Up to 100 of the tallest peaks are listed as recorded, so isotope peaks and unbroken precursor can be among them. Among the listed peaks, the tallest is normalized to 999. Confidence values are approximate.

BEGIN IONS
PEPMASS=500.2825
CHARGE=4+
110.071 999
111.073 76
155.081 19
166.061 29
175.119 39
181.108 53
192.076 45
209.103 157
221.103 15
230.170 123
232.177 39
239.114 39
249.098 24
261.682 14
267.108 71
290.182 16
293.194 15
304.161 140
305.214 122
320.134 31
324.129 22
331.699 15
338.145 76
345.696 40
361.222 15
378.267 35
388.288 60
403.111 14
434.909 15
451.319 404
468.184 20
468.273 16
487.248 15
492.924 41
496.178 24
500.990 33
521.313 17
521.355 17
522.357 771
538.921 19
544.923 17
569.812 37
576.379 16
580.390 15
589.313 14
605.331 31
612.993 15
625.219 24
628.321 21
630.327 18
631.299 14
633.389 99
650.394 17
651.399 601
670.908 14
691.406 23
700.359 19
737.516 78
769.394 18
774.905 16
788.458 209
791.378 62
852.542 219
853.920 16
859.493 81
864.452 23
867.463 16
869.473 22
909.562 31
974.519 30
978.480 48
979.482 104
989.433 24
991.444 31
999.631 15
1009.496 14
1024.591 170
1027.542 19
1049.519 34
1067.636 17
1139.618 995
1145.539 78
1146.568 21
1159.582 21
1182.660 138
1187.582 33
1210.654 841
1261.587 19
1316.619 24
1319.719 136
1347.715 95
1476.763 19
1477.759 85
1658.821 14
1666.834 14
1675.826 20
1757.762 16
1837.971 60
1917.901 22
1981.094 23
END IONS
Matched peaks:
mz,ion
451.319,y1 +K(tmtpro)
522.357,y2 +A
261.682,y2 2+
651.399,y3 +E
788.458,y4 +H
859.493,y5 +A
974.519,y6 +D
1146.568,y8 +GD
1261.587,y9 +D
631.299,y9 2+
737.516,b1 +(tmtpro)-K(tmtpro)
852.542,b2 +D
909.562,b3 +G
1024.591,b4 +D
1139.618,b5 +D
1210.654,b6 +A
1347.715,b7 +H
1476.763,b8 +E
492.924,b8 3+
633.389,y3-H2O
1182.660,a6
1319.719,a7
181.108,internal-AH-CO
209.103,internal-AH
239.114,internal-HE-CO
249.098,internal-HE-H2O
267.108,internal-HE
320.134,internal-AHE-H2O
324.129,internal-DAH
338.145,internal-AHE
403.111,internal-DGDD
110.071,Imm-H
305.214,tag ion
111.073,Imm-H isotope
Peptide: (tmtpro)-K(tmtpro)DGDDAHEAK(tmtpro)
Reliability: confident, 99%
Lower-ranked matches: none found
Mods: a TMTpro tag on the N-terminus, a TMTpro tag on K1 and a TMTpro tag on K10 | Elemental formula: C67[13C]21H143N17[15N]6O28 | Matched intensity: 77% | Backbone bonds with an ion: 9 of 9

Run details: Species of origin: Mus musculus. Sample details: strain: C57BL/6J; genotype: wild type; mixed in run: ages 6, 15, 24 and 30 months. The digestion used trypsin. MS/MS acquired on Orbitrap Fusion Lumos.